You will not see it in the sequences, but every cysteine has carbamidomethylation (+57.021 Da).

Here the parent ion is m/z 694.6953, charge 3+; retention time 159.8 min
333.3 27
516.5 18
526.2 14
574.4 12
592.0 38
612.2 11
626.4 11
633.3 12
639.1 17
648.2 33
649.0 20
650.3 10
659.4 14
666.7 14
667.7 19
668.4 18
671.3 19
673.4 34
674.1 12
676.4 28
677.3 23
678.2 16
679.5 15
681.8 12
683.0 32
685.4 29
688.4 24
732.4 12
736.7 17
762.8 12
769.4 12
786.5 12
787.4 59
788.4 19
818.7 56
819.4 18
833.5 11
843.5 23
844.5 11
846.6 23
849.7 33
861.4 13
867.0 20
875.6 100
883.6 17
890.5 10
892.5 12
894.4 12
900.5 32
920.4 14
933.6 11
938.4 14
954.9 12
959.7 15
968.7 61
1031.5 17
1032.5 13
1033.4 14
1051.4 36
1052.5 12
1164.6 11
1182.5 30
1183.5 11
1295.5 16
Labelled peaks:
y2: 333.3
y4: 574.4
y5: 688.4
y6: 787.4
y7: 900.5
y8: 1031.5
y8++: 516.5
y11++: 673.4
b8: 938.4
b9: 1051.4
b9++: 526.2
b10: 1182.5
b10++: 592.0
b11: 1295.5
b11++: 648.2
b14++: 819.4
b15++: 875.6
b16++: 968.7
y5-NH3: 671.3
y6-H2O: 769.4
b8-H2O: 920.4
b9-H2O: 1033.4
y6 M+1: 788.4
y8 M+1: 1032.5
b9 M+1: 1052.5
b10 M+1: 1183.5
Hits:
1) EGIFYQEAIMIVNQIWK (near certain)
Modified residues: none
Monoisotopic mass: 2081.0656 Da
Explained intensity: 52%
Bond coverage: 10 of 16
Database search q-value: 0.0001
Measured neutral mass: 2081.064 Da
Stretches of unproven order: E1-Q6, E7-A8

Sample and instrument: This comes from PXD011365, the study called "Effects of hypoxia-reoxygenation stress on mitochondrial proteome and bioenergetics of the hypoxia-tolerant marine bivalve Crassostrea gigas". Species of origin: Magallana gigas. The sample: material: gill mitochondria; extract: phosphoprotein-enriched mitochondrial proteins. Protease used: trypsin. Fragment ions were generated by CID. Low-resolution MS/MS; allow 0.5 m/z on fragment masses.